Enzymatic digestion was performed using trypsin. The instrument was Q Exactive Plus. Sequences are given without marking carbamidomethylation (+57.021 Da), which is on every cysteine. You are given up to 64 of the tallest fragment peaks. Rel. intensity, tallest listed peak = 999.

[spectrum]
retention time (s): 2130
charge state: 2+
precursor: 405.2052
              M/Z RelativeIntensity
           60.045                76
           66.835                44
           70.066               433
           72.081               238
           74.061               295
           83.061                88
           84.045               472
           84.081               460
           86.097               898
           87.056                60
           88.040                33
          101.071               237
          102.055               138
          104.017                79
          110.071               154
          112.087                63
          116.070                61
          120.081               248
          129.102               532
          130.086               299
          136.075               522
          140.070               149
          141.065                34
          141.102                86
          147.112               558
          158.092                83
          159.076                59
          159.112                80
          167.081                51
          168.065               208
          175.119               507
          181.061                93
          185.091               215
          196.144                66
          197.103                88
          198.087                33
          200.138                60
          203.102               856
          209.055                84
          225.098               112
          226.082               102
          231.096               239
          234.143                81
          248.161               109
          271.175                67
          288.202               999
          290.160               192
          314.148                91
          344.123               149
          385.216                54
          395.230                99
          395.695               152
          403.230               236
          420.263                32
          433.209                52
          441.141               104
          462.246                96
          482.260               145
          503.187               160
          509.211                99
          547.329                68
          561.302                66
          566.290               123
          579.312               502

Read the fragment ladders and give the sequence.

The 2+ precursor ion, m/z 405.2052, has neutral mass 808.396 Da.

y fragments, read from the C-terminus, starting with one water and one proton (19.018):
y1 147.112: +128.094 = K
y2 248.161: +101.049 = T
y3 395.230: +147.069 = F
y4 482.260: +87.030 = S
y5 579.312: +97.052 = P
Step from the final y ion to the whole peptide (MH+): 230.09 = a gap consistent with E + T, or M + V

These steps get as far as {230.09}PSFTK, leaving the gaps open.

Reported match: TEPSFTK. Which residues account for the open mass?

230.09: TE, 230.090 by calculation
The peptide's calculated mass is 808.397 Da.

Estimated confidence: firm
Peak identities:
Imm-S 60.045
Imm-P 70.066
a1 74.061
Imm-E-H2O 84.045
Imm-K-NH3 84.081
Imm-E 102.055
Imm-F 120.081
y1-H2O 129.102
y1-NH3 130.086
y1 147.112
a2 203.102
b2 231.096
y2 248.161
y5++ 290.160
y3 395.230
int. PSFT 433.209
y4 482.260
y5-H2O 561.302
y5 579.312